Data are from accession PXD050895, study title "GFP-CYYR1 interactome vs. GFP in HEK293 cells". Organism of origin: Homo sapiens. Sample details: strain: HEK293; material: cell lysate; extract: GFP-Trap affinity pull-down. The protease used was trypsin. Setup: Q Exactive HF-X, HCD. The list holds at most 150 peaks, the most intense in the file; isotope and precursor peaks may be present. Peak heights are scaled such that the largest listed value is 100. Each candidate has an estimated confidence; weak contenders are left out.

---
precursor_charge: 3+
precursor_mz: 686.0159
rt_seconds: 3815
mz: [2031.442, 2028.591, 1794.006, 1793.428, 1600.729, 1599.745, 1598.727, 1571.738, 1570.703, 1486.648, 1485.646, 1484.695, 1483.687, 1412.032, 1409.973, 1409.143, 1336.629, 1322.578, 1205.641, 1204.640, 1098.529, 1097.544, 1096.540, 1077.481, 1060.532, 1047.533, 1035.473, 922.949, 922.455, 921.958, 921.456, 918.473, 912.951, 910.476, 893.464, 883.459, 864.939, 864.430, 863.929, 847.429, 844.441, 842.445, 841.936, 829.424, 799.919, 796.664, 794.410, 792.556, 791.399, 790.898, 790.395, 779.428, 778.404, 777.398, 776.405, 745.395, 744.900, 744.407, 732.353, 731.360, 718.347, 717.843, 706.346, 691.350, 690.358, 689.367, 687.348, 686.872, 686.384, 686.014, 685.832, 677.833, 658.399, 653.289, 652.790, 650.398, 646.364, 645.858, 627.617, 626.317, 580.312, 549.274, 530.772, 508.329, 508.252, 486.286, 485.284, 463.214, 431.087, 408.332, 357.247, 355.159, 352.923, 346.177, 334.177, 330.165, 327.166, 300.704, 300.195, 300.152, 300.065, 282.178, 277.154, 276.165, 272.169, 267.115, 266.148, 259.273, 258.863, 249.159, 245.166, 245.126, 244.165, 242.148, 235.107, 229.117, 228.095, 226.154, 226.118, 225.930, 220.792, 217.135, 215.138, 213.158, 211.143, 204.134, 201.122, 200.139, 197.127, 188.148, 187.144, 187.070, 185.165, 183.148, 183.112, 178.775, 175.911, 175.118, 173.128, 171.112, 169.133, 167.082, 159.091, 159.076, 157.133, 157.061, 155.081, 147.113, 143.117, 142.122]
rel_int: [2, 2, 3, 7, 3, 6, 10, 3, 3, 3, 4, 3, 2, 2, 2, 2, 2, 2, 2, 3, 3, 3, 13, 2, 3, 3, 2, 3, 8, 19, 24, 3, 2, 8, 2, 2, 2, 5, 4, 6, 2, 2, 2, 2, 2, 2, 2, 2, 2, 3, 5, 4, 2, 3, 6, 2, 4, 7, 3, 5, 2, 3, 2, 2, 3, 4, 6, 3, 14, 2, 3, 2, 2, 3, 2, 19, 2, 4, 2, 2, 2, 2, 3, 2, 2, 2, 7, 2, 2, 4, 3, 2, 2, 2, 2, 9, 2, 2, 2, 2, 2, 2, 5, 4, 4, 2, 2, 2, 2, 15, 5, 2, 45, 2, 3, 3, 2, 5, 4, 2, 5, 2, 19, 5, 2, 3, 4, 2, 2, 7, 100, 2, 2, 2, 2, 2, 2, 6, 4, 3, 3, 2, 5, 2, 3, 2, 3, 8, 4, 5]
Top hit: TIDFSSDLRQQSASYIPK (confidence 0.90)
Mods: none; Formula: C90H142N24O31; Precursor error: -0.7 ppm; Cleavages seen: 8 of 17; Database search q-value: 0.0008; Source protein: Serine/threonine-protein kinase LATS1 (LATS1, O95835); Residues: 1012-1029; Organism: Homo sapiens; Neutral mass: 2055.026 Da; Residues the ladder does not order: T1-I2, S5-D7, L8-Q10, Q11-Y15
Identified fragments: 147.113 y1, 159.076 int(SA), 183.148 int(IP-CO), 187.144 a2, 188.148 a2 isotope, 197.127 b2-H2O, 201.122 int(ID-CO), 211.143 int(IP), 215.138 b2, 226.154 y2-H2O, 229.117 int(ID), 235.107 int(FS), 244.165 y2, 245.166 y2 isotope, 330.165 b3, 357.247 y3, 580.312 y10-H2O++, 645.858 y11++, 646.364 y11++ isotope, 686.014 prec+++, 790.395 y14++, 790.898 y14++ isotope, 791.399 y14++ 2nd isotope, 863.929 y15++, 864.430 y15++ isotope, 864.939 y15++ 2nd isotope, 893.464 y8, 912.951 y16-NH3++, 921.456 y16++, 921.958 y16++ isotope, 922.455 y16++ 2nd isotope, 922.949 y16++ 3rd isotope
Apparently also in the isolation window: YLGEMEPPALPR [z=2] - 175.118 y1, 272.169 y2, 277.154 b2, 334.177 b3, 463.214 b4, 650.398 y6, 910.476 y8, 1096.540 y10